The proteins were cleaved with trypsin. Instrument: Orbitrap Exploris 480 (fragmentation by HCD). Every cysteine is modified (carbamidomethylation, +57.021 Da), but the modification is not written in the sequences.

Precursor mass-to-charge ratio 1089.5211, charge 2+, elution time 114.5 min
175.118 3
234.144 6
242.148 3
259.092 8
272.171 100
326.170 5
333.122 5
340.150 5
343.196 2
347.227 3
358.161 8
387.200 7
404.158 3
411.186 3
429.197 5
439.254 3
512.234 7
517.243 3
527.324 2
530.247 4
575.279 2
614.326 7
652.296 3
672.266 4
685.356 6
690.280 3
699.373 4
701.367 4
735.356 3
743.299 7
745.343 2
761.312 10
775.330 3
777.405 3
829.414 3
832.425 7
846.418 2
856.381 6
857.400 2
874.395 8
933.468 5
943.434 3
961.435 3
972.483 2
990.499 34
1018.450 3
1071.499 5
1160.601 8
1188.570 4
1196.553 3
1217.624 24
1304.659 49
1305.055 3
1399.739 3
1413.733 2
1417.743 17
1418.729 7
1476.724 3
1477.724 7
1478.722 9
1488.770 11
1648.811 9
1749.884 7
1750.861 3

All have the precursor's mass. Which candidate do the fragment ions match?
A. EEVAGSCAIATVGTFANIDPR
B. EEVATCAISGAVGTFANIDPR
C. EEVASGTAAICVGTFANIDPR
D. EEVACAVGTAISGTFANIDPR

EEVATCAISGAVGTFANIDPR, option B.

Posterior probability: 0.90
Matched peaks: 175.12 -> y1+, 259.09 -> b2+, 272.17 -> y2+, 326.17 -> internal IDP, 333.12 -> internal ATC, 340.15 -> b3-H2O+, 358.16 -> b3+, 387.20 -> y3+, 404.16 -> internal ATCA, 411.19 -> b4-H2O+, 429.20 -> b4+, 512.23 -> b5-H2O+, 530.25 -> b5+, 614.33 -> y5+, 672.27 -> b6-H2O+, 685.36 -> y6+, 690.28 -> b6+, 743.30 -> b7-H2O+, 761.31 -> b7+, 832.43 -> y7+, 856.38 -> b8-H2O+, 874.40 -> b8+, 933.47 -> y8+, 961.44 -> b9+, 972.48 -> y9-H2O+, 990.50 -> y9+, 1018.45 -> b10+, 1160.60 -> y11+, 1188.57 -> b12+, 1217.62 -> y12+, 1304.66 -> y13+, 1399.74 -> y14-H2O+, 1417.74 -> y14+, 1488.77 -> y15+, 1648.81 -> y16+